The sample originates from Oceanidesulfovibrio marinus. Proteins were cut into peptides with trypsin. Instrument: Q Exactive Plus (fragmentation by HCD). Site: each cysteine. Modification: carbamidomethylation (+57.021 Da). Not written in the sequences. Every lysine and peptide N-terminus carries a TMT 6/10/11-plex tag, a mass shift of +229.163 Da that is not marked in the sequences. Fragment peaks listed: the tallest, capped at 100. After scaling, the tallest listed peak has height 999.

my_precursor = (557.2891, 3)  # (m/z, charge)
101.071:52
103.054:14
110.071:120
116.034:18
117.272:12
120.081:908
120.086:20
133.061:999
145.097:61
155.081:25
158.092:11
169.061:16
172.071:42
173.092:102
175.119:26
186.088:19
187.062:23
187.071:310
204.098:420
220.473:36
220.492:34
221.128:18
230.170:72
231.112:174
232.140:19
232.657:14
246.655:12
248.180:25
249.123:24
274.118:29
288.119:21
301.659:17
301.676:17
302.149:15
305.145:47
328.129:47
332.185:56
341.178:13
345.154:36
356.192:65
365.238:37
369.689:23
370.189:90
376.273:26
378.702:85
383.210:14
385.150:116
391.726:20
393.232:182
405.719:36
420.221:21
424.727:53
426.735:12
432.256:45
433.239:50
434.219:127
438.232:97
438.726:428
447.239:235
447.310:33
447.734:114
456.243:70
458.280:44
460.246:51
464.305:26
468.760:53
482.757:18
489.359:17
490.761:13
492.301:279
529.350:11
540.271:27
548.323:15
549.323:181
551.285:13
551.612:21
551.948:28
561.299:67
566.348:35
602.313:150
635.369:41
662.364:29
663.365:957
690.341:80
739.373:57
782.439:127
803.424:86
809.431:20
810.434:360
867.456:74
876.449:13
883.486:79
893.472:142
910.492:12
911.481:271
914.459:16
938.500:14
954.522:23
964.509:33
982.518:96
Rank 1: AWDHQLEESLGR (90%)
Elemental formula: C70[13C]4H113N20[15N]O23; Monoisotopic mass: 1668.8423 Da; Precursor mass error: +1.9 ppm; Cleavages seen: 8 of 11; Protein match: histidine kinase (E8L03_01610, A0ABX6ND74); Residues: 896-907; Protein's organism: Oceanidesulfovibrio marinus; Residues the ladder does not order: A1-D3, S9-L10
Fragment assignments:
mz,ion
101.071,Q immonium
110.071,H immonium
158.092,y1-NH3
175.119,y1
230.170,cleaved tag
232.140,y2
370.189,b4^2
432.256,y4
434.219,b5^2
490.761,b6^2
551.285,precursor-H2O^3
551.612,precursor-NH3^3
551.948,precursor-NH3^3 iso1
561.299,y5
602.313,b3
690.341,y6
739.373,b4
803.424,y7
914.459,y8-NH3